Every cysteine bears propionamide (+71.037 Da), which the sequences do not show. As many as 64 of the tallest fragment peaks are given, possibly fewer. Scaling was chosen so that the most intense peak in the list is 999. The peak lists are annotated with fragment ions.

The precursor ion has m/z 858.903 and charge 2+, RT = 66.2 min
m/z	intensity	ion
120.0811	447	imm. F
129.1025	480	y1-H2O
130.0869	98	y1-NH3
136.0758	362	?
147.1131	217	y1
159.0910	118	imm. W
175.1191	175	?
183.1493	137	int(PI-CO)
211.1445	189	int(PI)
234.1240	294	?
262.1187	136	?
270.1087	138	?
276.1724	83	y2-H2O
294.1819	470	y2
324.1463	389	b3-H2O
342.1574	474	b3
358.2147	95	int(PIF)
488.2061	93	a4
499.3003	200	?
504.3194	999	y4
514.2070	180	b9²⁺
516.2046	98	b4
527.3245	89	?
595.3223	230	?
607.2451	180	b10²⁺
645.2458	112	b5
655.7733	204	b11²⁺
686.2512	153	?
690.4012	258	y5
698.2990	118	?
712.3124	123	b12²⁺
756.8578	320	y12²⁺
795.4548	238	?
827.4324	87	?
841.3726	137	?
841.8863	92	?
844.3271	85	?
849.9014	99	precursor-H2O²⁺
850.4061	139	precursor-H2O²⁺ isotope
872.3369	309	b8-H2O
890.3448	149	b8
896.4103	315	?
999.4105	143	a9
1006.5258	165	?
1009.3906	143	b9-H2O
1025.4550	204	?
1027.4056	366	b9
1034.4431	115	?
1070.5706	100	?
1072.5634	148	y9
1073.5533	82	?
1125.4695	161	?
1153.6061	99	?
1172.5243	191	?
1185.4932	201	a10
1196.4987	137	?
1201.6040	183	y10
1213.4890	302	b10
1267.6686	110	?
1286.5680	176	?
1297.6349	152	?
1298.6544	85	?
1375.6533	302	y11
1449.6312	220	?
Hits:
1. GFHCESSAHWPIFK [high, 99%]
Molecular formula: C80H109N21O20S; Calculated mass: 1715.7878 Da; Share of listed intensity explained: 63%; Bonds covered: 10 of 13; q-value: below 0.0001; Protein's organism: Homo sapiens; Observed mass: 1715.791 Da

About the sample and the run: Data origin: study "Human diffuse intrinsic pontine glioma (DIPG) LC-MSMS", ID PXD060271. The origin of the sample is Homo sapiens. enzyme=trypsin. Peptides were fragmented with HCD and the spectra were recorded on Q Exactive HF.